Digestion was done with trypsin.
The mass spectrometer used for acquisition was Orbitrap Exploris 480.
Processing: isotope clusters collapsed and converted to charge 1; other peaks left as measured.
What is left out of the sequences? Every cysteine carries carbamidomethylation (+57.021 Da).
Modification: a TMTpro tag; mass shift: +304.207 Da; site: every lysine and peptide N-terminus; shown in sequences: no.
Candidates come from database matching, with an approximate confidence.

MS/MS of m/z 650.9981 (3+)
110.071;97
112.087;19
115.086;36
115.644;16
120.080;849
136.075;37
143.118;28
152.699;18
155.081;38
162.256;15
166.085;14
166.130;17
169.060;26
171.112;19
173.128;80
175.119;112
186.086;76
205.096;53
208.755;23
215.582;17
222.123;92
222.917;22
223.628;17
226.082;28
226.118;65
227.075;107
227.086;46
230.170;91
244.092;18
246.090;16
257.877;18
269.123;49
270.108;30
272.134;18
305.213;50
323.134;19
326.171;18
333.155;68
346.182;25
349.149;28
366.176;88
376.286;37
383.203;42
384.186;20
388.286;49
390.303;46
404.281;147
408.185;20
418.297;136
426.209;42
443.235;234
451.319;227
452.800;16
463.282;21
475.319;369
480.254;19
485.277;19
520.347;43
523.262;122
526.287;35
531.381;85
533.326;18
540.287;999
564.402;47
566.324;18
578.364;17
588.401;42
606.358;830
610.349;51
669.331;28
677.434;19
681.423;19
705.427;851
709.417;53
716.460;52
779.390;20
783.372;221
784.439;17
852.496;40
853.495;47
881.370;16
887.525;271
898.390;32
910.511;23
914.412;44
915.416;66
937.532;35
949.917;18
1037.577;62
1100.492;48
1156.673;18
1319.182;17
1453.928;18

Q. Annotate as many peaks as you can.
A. y1 (175.119), y3 (346.182), y4 (443.235), y4^2+ (222.123), y5 (540.287), y6 (669.331), y7 (783.372), y8 (914.412), b1 (404.281), b2 (475.319), b3 (606.358), b4 (705.427), b5 (852.496), b7 (1037.577), y2-NH3 (272.134), y4-NH3 (426.209), y5-NH3 (523.262), a1 (376.286), a3 (578.364), a4 (677.434), int(PG) (155.081), int(GQ) (186.086), int(FG) (205.096), int(NE-H2O) (226.082), int(NE) (244.092), int(MN) (246.090), int(PGN) (269.123), int(FGQ) (333.155), int(PPGN) (366.176), imm(R-NH3) (112.087), imm(F) (120.080), whole tag (305.213)

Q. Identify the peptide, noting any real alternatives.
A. VAMVFGQMNEPPGNR
Probability: 99%

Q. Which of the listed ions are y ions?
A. y1, y3, y4, y5, y6, y7 and y8.

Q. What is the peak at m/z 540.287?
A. Assignment for m/z 540.287: y5, i.e. the last 5 residues (PPGNR), charge 1+.

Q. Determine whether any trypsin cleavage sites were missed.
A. None present.